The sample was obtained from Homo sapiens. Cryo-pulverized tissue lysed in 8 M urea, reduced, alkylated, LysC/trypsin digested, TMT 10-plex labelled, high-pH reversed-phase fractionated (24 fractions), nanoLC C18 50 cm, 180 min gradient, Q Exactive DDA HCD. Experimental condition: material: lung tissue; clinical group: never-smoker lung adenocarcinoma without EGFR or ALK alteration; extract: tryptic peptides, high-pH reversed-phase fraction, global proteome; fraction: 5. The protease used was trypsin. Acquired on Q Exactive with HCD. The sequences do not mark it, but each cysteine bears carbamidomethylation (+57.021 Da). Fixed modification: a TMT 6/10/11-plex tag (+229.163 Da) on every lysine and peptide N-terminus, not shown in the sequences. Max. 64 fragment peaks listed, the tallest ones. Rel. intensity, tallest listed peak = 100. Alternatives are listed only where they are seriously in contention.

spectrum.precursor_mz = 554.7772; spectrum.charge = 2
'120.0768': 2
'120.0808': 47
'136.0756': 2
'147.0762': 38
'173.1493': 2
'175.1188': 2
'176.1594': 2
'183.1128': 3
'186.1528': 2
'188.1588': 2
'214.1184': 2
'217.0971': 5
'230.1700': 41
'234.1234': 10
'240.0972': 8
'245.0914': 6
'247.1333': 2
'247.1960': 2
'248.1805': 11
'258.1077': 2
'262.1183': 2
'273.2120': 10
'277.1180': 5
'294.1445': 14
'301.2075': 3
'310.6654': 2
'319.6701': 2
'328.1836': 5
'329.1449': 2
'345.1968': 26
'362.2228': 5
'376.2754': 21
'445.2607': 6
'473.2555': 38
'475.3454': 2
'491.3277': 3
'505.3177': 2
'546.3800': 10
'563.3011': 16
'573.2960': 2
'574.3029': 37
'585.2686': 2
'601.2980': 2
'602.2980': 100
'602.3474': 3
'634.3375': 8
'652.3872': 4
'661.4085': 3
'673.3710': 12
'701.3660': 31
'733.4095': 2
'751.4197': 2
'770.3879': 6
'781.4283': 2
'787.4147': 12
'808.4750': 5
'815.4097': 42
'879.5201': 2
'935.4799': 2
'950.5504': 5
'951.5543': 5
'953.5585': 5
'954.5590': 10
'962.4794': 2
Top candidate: DQEVNFQ, probability 0.95
Modifications: only the fixed ones
Molecular formula: C45[13C]4H74N11[15N]O17
Intensity explained: 71%
Protein's organism: Homo sapiens
Observed mass: 1107.540 Da
Order taken from the database: none
Peak annotations: 120.08 -> F immonium, 147.08 -> y1, 214.12 -> internal VN, 230.17 -> intact tag, 234.12 -> internal NF-28, 240.10 -> internal QE-18, 258.11 -> internal QE, 262.12 -> internal NF, 277.12 -> y2-17, 294.14 -> y2, 345.20 -> b1, 445.26 -> a2, 473.26 -> b2, 574.30 -> a3, 585.27 -> b3-17, 602.30 -> b3, 673.37 -> a4, 701.37 -> b4, 787.41 -> a5, 815.41 -> b5, 962.48 -> b6